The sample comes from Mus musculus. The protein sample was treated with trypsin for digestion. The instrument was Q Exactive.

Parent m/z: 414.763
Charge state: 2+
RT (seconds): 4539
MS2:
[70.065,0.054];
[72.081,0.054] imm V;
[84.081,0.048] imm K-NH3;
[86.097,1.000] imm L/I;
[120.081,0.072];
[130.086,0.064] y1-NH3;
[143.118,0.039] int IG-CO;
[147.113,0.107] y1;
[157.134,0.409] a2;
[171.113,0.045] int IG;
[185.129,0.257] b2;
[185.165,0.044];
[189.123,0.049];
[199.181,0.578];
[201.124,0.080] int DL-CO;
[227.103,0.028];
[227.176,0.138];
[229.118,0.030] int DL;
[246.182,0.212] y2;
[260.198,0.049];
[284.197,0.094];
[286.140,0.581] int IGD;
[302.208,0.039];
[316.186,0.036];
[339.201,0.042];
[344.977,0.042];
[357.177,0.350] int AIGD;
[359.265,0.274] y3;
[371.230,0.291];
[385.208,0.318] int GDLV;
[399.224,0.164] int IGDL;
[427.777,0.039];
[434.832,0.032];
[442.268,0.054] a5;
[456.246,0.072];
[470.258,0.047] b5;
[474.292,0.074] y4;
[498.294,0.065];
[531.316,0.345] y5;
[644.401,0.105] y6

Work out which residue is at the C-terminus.
It is lysine (K).

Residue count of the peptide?
Peptide length = 8 residues.

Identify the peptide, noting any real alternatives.
IAIGDLVK (confidence 0.99)

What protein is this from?
T-complex protein 1 subunit beta (Cct2, P80314), residues 33 to 40.

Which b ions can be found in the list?
b2 and b5.